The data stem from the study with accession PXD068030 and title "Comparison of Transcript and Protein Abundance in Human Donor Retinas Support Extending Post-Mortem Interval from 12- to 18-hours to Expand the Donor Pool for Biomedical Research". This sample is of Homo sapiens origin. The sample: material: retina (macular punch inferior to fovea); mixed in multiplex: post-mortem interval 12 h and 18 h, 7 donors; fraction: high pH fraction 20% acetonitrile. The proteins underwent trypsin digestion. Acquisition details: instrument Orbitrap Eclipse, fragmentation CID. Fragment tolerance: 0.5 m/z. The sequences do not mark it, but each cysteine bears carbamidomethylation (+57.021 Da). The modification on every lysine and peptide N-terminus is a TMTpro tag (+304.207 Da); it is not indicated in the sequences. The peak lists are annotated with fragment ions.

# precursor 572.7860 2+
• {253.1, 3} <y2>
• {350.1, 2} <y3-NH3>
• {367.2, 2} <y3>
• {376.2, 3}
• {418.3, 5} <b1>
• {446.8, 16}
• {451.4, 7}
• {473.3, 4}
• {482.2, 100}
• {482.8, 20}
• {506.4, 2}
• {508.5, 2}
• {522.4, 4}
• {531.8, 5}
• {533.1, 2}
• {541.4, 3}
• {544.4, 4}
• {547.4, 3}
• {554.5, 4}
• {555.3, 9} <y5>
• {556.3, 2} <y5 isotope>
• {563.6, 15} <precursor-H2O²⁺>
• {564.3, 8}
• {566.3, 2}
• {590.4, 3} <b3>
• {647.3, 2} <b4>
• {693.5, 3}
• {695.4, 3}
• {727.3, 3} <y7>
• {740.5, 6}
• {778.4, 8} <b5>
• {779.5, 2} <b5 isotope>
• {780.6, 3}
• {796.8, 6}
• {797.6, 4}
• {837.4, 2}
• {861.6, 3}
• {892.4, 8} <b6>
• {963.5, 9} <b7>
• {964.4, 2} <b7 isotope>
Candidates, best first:
1) IGDGMNAY, 99%
Chemical formula: C43[13C]7H78N10[15N]2O16S | Share of listed intensity explained: 25% | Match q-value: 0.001 | Protein: Sorting nexin-1 (SNX1, Q13596) | Protein positions: 155-162 | Organism: Homo sapiens | Termini: one end was not made by the enzyme | Residues the ladder does not order: G2-D3